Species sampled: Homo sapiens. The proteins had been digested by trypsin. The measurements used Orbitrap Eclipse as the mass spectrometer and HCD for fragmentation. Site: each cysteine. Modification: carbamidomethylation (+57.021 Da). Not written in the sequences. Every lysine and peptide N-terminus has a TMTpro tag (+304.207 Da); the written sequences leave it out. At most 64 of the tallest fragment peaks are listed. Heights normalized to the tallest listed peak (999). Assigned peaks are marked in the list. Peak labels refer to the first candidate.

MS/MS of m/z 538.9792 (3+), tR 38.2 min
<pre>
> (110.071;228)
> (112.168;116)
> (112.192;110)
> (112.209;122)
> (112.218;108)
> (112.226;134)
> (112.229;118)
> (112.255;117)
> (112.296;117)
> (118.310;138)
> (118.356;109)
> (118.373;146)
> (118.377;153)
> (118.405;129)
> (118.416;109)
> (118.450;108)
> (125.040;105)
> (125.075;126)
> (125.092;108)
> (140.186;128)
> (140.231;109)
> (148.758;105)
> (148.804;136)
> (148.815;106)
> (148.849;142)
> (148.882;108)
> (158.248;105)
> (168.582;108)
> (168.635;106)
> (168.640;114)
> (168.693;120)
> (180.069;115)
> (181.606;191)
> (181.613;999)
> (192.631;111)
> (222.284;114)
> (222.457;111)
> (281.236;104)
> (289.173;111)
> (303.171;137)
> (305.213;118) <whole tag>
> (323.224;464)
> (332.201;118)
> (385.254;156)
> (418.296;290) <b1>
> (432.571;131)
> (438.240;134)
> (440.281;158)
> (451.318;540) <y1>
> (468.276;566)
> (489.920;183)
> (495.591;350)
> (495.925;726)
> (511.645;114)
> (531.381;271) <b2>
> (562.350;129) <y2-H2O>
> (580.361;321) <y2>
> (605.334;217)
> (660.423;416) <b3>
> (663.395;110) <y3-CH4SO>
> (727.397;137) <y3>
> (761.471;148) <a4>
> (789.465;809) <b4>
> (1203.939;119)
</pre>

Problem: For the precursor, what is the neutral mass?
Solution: Take the m/z, subtract 1.00728, multiply what remains by 3, and you get 1613.916 Da.

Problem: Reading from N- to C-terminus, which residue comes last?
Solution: Lysine, i.e. K.

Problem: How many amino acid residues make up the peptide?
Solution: Length: 8 residues.

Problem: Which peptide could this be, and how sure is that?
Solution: ILEEVM(ox)EK
Confidence: 0.99

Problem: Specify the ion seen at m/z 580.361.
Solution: m/z 580.361 is assigned as y2, that is, the last 2 residues (EK), charge 1+.

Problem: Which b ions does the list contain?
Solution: b1, b2, b3 and b4.

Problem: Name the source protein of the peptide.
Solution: Endoplasmic reticulum junction formation protein lunapark (LNPK, Q9C0E8), residues 119 to 126.

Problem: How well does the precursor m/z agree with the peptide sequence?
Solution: m/z calculated: 538.9805. Resulting error: -2.3 ppm.